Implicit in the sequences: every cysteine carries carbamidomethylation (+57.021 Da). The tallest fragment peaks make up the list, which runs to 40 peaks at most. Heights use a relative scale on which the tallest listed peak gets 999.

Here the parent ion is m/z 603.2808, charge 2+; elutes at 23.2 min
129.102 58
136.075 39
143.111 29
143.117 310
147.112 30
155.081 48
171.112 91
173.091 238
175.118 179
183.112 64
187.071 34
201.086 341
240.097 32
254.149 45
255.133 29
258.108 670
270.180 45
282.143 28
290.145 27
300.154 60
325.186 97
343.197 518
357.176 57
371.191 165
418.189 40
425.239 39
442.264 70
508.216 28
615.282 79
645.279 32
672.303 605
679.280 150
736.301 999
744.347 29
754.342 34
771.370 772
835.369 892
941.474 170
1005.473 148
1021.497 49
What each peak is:
m/z 175.118: y1 +R
m/z 290.145: y2 +D
m/z 508.216: y4 +AM(+15.99)
m/z 679.280: y6 +GN
m/z 736.301: y7 +G
m/z 835.369: y8 +V
m/z 418.189: y8^2
m/z 1005.473: y10 +GI
m/z 201.086: b2 +AE
m/z 258.108: b3 +G
m/z 371.191: b4 +I
m/z 615.282: y6-64
m/z 672.303: y7-64
m/z 771.370: y8-64
m/z 941.474: y10-64
m/z 240.097: b3-18
m/z 173.091: a2
m/z 343.197: a4
m/z 143.117: internal GI-28
m/z 171.112: internal GI
m/z 187.071: internal EG
m/z 270.180: internal GIV
m/z 282.143: internal EGI-18
m/z 300.154: internal EGI
Sequence: AEGIVGGNAM(+15.99)DR
Assignment confidence: secure, 99%
Elemental formula: C47H80N16O19S
Monoisotopic mass: 1204.5506 Da
Explained intensity: 90%
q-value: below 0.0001
Source protein: SusC-like TonB-dependent receptor (Fjoh_2043, A5FI95)
Residues: 363-374
Species: Flavobacterium johnsoniae
Observed mass: 1204.547 Da
Order not fixed by the main ion series: A1-E2, G7-N8, A9-M10

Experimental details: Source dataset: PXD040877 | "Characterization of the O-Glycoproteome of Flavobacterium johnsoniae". Species: Flavobacterium johnsoniae UW101. Conditions of this sample: strain: UW101; extract: SDS-PAGE gel bands, trypsin digest. The proteins underwent trypsin digestion. The instrument was Orbitrap Fusion Lumos.